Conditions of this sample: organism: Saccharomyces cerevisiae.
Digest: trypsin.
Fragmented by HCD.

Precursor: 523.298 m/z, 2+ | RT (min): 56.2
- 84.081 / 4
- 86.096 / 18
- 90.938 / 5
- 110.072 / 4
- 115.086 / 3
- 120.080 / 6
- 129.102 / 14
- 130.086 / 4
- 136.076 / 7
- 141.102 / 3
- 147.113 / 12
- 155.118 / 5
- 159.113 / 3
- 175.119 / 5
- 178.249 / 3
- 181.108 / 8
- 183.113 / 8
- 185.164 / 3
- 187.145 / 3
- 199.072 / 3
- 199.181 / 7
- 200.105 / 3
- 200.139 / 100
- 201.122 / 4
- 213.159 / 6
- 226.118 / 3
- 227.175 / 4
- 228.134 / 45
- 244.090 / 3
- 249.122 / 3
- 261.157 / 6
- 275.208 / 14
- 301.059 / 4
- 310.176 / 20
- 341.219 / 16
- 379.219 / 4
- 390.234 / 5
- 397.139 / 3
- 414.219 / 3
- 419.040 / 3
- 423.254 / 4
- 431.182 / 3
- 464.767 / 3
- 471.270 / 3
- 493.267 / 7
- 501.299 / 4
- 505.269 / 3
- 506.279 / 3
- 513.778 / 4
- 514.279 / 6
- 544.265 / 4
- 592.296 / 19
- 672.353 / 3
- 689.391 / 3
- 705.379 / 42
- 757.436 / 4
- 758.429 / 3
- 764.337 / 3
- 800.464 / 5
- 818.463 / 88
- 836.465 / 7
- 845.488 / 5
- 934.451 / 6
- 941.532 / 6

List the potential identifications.
NIILSDDKK (confidence 99%)

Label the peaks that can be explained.
147.113 y1 | 275.208 y2 | 390.234 y3 | 592.296 y5 | 705.379 y6 | 818.463 y7 | 228.134 b2 | 341.219 b3 | 129.102 y1-H2O | 130.086 y1-NH3 | 200.139 a2 | 183.113 LS-H2O internal | 199.181 II-CO internal | 201.122 LS internal | 227.175 II internal | 84.081 K-NH3 immonium | 86.096 L/I immonium

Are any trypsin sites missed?
It contains 1, located after K8.

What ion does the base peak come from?
The peak at m/z 200.139 belongs to a2, i.e. the first 2 residues (NI), charge 1+, minus CO.

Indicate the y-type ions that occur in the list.
y1, y2, y3, y5, y6 and y7.